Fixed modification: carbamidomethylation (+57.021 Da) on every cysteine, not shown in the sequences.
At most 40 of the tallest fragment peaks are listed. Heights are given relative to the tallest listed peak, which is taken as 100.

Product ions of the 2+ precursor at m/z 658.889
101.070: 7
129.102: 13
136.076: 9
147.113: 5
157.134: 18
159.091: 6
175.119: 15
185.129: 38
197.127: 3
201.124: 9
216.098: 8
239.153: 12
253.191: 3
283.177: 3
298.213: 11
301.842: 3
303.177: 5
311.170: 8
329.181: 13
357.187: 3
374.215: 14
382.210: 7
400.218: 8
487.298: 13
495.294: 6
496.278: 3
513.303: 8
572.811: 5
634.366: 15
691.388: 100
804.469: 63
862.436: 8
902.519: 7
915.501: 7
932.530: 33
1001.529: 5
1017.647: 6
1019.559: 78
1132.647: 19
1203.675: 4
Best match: LAISQLGFLAQR (0.99)
Formula: C60H101N17O16; Calculated monoisotopic mass: 1315.7612 Da; From protein: Urease (SMACR_02858, A0A8S8ZTU4); Protein's organism: Sordaria macrospora; Order taken from the database: none
Peak assignments: 175.119 (y1), 303.177 (y2), 374.215 (y3), 487.298 (y4), 634.366 (y5), 691.388 (y6), 804.469 (y7), 932.530 (y8), 1019.559 (y9), 1132.647 (y10), 1203.675 (y11), 185.129 (b2), 298.213 (b3), 513.303 (b5), 357.187 (y3-NH3), 915.501 (y8-NH3), 495.294 (b5-H2O), 496.278 (b5-NH3), 157.134 (a2), 201.124 (int(IS)), 216.098 (int(SQ)), 311.170 (int(ISQ-H2O)), 329.181 (int(ISQ)), 400.218 (int(AISQ)), 101.070 (imm(Q))

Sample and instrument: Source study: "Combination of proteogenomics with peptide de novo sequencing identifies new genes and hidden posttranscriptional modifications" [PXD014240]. Sampled organism(s): Sordaria macrospora. Experimental condition: strain: R19027 (wild type); genotype: wild type; genome: PRJNA391581; material: mycelium; time: 7 days; medium: BMM liquid medium; method: trypsin digestion, pH 8. Enzymatic digestion was performed using trypsin.